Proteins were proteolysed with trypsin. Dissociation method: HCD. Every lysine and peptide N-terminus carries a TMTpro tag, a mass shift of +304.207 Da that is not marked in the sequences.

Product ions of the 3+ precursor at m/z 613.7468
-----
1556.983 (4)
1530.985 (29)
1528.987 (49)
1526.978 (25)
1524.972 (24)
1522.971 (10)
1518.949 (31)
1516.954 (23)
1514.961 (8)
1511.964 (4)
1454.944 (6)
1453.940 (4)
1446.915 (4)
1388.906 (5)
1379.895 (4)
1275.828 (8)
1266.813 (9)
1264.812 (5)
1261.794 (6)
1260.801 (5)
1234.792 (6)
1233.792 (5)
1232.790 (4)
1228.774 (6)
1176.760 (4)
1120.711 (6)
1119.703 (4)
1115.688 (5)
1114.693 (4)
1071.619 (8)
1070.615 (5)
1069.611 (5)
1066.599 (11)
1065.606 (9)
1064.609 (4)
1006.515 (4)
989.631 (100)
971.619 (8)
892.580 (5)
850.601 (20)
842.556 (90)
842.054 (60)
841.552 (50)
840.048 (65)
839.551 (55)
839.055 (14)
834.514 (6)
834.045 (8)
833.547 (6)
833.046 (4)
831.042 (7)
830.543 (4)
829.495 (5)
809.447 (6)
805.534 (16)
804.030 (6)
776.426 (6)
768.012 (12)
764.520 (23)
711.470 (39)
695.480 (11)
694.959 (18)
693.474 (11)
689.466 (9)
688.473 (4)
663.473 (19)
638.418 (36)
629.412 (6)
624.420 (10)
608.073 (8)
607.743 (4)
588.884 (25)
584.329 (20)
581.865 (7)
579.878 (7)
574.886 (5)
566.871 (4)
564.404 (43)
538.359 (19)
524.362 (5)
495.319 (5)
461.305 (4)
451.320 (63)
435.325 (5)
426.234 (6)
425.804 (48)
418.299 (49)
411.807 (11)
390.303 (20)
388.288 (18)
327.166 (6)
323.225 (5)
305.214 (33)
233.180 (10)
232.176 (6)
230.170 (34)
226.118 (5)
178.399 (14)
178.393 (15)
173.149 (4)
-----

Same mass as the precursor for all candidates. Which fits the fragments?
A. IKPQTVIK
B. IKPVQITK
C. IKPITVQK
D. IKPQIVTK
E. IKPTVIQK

(A)
b and y ions matched: 18 for A, 10 for B, 10 for C, 12 for D and 10 for E.

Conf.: 99%
Ions assigned:
451.320 → y1
564.404 → y2
663.473 → y3
764.520 → y4
892.580 → y5
989.631 → y6
495.319 → y6^2
711.470 → y7^2
418.299 → b1
850.601 → b2
425.804 → b2^2
538.359 → b4^2
1176.760 → b5
588.884 → b5^2
1275.828 → b6
638.418 → b6^2
1388.906 → b7
694.959 → b7^2
971.619 → y6-H2O
579.878 → b5-H2O^2
629.412 → b6-H2O^2
390.303 → a1
607.743 → p-H2O^3
608.073 → p-NH3^3
327.166 → internal PQT
426.234 → internal PQTV
305.214 → cleaved tag